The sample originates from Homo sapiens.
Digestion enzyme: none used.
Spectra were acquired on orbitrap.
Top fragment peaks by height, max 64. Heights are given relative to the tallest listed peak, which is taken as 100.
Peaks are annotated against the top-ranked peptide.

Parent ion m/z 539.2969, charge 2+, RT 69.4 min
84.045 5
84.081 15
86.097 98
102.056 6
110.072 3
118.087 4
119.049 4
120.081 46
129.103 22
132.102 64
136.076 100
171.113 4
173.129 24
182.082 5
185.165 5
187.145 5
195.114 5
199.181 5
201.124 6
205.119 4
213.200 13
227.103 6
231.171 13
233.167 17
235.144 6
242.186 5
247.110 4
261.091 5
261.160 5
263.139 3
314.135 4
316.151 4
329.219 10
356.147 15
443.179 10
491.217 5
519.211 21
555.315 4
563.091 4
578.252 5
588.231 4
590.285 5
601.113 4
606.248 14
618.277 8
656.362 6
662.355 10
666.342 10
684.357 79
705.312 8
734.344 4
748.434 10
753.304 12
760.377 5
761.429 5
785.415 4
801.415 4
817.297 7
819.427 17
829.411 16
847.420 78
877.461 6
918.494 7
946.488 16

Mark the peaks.
132.102 = y1+; 231.171 = y2+; 242.186 = b2+; 329.219 = b3+; 555.315 = b5+; 684.357 = b6+; 847.420 = b7+; 946.488 = b8+; 666.342 = b6-H2O+; 829.411 = b7-H2O+; 656.362 = a6+; 819.427 = a7+; 918.494 = a8+; 173.129 = int(LS-CO); 201.124 = int(LS); 227.103 = int(PE); 235.144 = int(YV-CO); 263.139 = int(YV); 314.135 = int(SPE); 356.147 = int(PEE); 443.179 = int(SPEE); 519.211 = int(PEEY); 618.277 = int(PEEYV); 84.045 = Imm-E-H2O; 84.081 = Imm-K-NH3; 86.097 = Imm-L/I; 102.056 = Imm-E; 136.076 = Imm-Y

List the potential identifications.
{"KLSPEEYVL": "secure"}

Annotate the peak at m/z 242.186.
m/z 242.186 is assigned as b2+, that is, the first 2 residues (KL), charge 1+.

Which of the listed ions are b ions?
b2, b3, b5, b6, b7 and b8.

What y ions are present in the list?
y1 and y2.

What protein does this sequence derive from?
Protein lifeguard 4 (TMBIM4, Q9HC24), residues 204 to 212.